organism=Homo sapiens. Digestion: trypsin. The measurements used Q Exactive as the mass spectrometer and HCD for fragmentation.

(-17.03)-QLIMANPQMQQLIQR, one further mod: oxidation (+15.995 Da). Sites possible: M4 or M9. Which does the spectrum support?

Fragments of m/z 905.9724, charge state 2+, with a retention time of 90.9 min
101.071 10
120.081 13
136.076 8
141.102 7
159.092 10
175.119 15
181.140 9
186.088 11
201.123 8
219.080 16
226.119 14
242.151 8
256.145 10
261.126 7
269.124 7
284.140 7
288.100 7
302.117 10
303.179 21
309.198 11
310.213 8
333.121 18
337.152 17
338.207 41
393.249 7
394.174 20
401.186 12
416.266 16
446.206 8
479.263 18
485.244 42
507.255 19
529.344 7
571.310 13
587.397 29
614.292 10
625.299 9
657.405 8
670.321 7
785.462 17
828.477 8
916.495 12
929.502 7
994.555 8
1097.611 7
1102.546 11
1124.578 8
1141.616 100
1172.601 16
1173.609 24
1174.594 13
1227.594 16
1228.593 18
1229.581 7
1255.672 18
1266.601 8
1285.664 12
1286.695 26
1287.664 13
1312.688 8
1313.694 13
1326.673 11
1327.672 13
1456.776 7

M4 fits b4 at 485.244, y9 at 1141.616 and y10 at 1255.672; the alternative, M9, fails to. So it is M4: (-17.03)-QLIM(+15.99)ANPQMQQLIQR.

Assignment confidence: very high
Fragment ions: 101.071 Imm-Q, 175.119 y1, 303.179 y2, 310.213 a3, 333.121 M(+15.99)AN internal, 338.207 b3, 416.266 y3, 446.206 IM(+15.99)AN internal, 485.244 b4, 529.344 y4, 571.310 y9++, 657.405 y5, 670.321 b6, 785.462 y6, 916.495 y7, 1124.578 y9-NH3, 1141.616 y9, 1255.672 y10, 1326.673 y11, 1327.672 y11 13C